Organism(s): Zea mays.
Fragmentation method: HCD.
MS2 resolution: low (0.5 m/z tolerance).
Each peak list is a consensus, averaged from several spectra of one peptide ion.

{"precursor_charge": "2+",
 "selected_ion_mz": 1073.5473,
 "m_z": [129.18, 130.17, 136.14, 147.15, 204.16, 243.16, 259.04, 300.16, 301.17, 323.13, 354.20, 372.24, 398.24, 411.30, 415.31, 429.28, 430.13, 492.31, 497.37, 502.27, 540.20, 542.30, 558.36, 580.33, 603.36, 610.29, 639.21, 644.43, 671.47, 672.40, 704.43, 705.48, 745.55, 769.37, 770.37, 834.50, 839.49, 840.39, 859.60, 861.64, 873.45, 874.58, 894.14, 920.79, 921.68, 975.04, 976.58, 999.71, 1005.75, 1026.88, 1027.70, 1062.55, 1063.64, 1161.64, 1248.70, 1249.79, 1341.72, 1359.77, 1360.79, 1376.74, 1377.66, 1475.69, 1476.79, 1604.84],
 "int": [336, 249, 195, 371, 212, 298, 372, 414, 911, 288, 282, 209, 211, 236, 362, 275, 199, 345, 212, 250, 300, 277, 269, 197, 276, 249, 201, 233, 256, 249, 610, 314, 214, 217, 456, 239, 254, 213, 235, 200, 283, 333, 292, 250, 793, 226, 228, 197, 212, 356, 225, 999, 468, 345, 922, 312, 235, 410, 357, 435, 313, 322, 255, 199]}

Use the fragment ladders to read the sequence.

Charge 2+ and m/z 1073.5473 put the neutral mass of the precursor at 2145.080 Da.

From the C-terminus, the y series, with water plus one proton (19.018) as its origin:
y1 147.15: +128.13 = K/Q
y2 204.16: +57.01 = G
y3 301.17: +97.01 = P
y4 415.31: +114.14 = N
y5 502.27: +86.96 = S
y6 603.36: +101.09 = T
y7 704.43: +101.07 = T
y9 874.58: +170.15 = a gap that could be A + V, or G + L/I
y11 1062.55: +187.97 = a gap that could be G + M, or S + T
y12 1161.64: +99.09 = V
y13 1248.70: +87.06 = S
y14 1376.74: +128.04 = K/Q
y15 1475.69: +98.95 = V
y16 1604.84: +129.15 = E
Delta mass, final y ion to intact peptide (MH+): 541.25 = unidentified residues

We read the b series from the N-terminus, starting from a proton (1.007):
b? 300.16: +299.15 = a gap that could be L/I + W
b? 429.28: +129.12 = E
b? 542.30: +113.02 = L/I
b? 671.47: +129.17 = E
b? 770.37: +98.90 = V

Putting the steps together: <299.15>ELEV(K/Q)SV<187.97><170.15>TTSNPG(K/Q). This is not a full sequence. Mass does not tell L from I, so L stands for either.

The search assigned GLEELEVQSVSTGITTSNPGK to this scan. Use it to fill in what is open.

- GLE: calculated 299.148, observed 299.15
- ST: calculated 188.080, observed 187.97
- GI: calculated 170.106, observed 170.15
Whole peptide: calculated 2145.080 Da, measured 2145.080.

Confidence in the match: almost certain, 99%
Peak annotations: [(147.15, "y1"), (204.16, "y2"), (301.17, "y3"), (415.31, "y4"), (502.27, "y5"), (603.36, "y6"), (704.43, "y7"), (874.58, "y9"), (1062.55, "y11"), (1161.64, "y12"), (1248.70, "y13"), (1376.74, "y14"), (1475.69, "y15"), (1604.84, "y16"), (859.60, "y17++"), (300.16, "b3"), (429.28, "b4"), (542.30, "b5"), (671.47, "b6"), (770.37, "b7"), (129.18, "y1-H2O"), (398.24, "y4-NH3"), (411.30, "b4-H2O"), (705.48, "y7 isotope"), (1063.64, "y11 isotope"), (1249.79, "y13 isotope"), (1377.66, "y14 isotope"), (1476.79, "y15 isotope")]